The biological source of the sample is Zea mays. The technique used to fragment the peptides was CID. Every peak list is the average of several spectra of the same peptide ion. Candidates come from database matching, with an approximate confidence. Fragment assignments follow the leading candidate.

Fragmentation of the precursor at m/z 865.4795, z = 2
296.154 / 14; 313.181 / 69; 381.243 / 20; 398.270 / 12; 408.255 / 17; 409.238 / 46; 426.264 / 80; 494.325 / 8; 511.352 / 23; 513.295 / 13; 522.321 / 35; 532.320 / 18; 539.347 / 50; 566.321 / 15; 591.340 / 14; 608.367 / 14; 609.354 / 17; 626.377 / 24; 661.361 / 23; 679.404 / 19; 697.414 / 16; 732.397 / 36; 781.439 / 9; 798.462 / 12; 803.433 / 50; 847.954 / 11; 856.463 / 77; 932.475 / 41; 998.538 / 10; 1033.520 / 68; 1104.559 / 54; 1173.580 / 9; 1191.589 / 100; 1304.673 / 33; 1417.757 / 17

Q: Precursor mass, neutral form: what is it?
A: M = (m/z − 1.00728) × 2 = 1728.944 Da.

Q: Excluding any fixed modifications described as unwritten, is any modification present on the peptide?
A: No, none to report.

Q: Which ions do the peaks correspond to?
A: 532.320 y(4), 661.361 y(5) +E, 732.397 y(6) +A, 803.433 y(7) +A, 932.475 y(8) +E, 1033.520 y(9) +T, 1104.559 y(10) +A, 1191.589 y(11) +S, 1304.673 y(12) +L, 1417.757 y(13) +L, 313.181 b(3) +QAI, 426.264 b(4) +L, 539.347 b(5) +L, 626.377 b(6) +S, 697.414 b(7) +A, 798.462 b(8) +T, 998.538 b(10) +EA, 1173.580 y(11)-H2O, 296.154 b(3)-NH3, 408.255 b(4)-H2O, 409.238 b(4)-NH3, 522.321 b(5)-NH3, 608.367 b(6)-H2O, 609.354 b(6)-NH3, 679.404 b(7)-H2O, 781.439 b(8)-NH3, 398.270 a(4), 511.352 a(5), 856.463 precursor-H2O 2+

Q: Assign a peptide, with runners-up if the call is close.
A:
1. QAILLSATEAAEMILR | 99%

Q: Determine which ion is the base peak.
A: For m/z 1191.589, the assignment is y(11): the last 11 residues (SATEAAEMILR), charge 1+.